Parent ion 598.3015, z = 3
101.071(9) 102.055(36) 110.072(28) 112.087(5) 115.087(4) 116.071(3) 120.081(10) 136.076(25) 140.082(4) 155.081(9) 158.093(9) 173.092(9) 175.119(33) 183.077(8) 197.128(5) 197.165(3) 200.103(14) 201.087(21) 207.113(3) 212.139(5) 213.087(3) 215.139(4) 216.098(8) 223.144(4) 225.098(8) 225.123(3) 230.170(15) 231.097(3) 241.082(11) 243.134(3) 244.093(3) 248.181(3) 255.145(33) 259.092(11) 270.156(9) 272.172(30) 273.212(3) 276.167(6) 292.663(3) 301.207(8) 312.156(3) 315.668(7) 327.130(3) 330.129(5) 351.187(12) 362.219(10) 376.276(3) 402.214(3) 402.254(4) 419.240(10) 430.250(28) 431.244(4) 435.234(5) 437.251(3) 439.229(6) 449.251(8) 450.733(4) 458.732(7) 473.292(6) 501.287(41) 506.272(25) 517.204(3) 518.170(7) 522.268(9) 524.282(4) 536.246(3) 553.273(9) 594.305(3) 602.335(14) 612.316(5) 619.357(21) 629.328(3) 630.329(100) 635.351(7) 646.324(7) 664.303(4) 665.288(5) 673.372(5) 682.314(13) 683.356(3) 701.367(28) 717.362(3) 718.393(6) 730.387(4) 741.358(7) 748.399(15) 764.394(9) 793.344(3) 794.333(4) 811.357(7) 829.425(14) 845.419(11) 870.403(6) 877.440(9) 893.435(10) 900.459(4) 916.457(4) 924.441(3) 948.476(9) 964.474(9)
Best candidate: no reliable match

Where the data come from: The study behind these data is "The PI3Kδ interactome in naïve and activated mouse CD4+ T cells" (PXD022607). Sample organism: Mus musculus. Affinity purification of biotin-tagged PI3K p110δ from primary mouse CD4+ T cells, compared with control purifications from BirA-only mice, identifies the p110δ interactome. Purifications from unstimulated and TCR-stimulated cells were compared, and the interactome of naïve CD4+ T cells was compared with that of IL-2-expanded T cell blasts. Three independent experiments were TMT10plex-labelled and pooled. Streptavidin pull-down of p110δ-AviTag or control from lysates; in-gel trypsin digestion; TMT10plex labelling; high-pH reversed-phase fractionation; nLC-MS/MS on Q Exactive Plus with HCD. Experimental condition: material: CD4+ T cell blasts; extract: streptavidin affinity purification; mixed: p110δ-AviTag vs control pull-down, unstimulated vs TCR-stimulated. The digestion used trypsin. MS instrument: Q Exactive Plus | fragmentation: HCD.